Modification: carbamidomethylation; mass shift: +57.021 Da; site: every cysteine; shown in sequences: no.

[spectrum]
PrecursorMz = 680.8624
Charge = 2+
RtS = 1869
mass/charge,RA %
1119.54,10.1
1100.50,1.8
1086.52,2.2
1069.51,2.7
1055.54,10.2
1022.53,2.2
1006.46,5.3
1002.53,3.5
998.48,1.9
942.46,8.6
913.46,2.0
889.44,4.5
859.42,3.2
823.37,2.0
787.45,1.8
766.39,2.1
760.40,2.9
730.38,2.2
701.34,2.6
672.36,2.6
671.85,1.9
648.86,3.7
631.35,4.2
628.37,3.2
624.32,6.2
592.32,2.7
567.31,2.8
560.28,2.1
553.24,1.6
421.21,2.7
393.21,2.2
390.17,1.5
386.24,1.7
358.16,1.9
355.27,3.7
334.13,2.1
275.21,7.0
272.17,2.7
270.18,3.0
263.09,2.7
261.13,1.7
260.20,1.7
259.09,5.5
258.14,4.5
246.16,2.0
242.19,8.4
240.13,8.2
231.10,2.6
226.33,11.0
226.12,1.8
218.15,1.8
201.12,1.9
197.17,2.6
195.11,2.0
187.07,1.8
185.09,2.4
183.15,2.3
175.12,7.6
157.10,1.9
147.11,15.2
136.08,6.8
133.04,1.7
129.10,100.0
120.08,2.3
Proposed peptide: LKIM(ox)EYYEKK (prob. 99%)
PTMs: oxidation on M4; Source protein: V-type proton ATPase subunit E 1 (Atp6v1e1, Q6PCU2); Position in protein: 51-60; Species: Rattus norvegicus
Identified fragments:
147.11: y1
275.21: y2
567.31: y4
730.38: y5
859.42: y6
1006.46: y7
1119.54: y8
560.28: y8^2
624.32: y9^2
242.19: b2
355.27: b3
631.35: b5
1086.52: b8
129.10: y1-H2O
386.24: y3-H2O
421.21: y6-H2O^2
942.46: y7-CH4SO
1055.54: y8-CH4SO
592.32: y9-CH4SO^2
648.86: p-CH4SO^2
390.17: int. IM(ox)E
553.24: int. IM(ox)EY
136.08: Imm-Y

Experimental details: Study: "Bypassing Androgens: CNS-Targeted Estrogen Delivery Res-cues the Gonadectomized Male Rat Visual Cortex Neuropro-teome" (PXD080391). The sample under study is from Rattus norvegicus. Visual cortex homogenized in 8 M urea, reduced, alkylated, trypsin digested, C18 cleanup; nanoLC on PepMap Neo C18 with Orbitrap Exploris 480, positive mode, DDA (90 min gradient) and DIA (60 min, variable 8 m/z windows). Sample details: strain: Brown Norway; material: visual cortex; treatment: orchiectomy. Proteins were proteolysed with trypsin. MS used: Orbitrap Exploris 480.